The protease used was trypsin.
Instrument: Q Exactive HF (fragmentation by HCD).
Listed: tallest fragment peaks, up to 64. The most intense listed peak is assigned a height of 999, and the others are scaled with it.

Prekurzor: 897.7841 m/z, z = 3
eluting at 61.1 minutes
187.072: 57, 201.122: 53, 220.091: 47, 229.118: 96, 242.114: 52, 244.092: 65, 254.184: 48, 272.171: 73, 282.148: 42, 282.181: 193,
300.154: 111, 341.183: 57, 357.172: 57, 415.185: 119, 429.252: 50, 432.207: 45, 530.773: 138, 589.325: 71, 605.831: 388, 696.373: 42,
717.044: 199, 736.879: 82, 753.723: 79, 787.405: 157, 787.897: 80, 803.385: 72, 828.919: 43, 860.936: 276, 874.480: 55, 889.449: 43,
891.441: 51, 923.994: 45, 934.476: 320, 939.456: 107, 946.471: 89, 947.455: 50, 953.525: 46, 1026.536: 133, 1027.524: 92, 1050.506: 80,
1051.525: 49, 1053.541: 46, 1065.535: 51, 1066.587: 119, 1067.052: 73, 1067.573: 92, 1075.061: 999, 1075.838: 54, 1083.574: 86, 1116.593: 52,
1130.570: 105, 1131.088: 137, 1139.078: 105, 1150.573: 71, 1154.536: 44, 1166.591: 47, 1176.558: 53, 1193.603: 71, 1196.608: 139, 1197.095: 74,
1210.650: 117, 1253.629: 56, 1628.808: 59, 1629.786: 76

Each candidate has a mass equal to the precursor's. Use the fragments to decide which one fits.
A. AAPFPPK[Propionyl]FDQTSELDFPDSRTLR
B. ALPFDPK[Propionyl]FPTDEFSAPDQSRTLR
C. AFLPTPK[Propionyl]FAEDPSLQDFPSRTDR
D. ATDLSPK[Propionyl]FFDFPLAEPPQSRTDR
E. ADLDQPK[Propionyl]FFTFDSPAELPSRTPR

E.

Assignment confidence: 0.90
Fragment matches: 1075.061 y18²⁺, 605.831 y11²⁺, 934.476 y16²⁺, 860.936 y15²⁺, 282.181 int PK[Propionyl], 787.405 y14²⁺, 1196.608 y20²⁺, 1026.536 y17²⁺, 415.185 b4, 1210.650 y11, 300.154 b3, 1130.570 y19-NH3²⁺, 1139.078 y19²⁺, 229.118 int DL, 736.879 y13²⁺, 272.171 y2, 244.092 int DQ, 187.072 b2, 201.122 int DL-CO, 429.252 int PK[Propionyl]F, 282.148 b3-H2O, 696.373 y6-NH3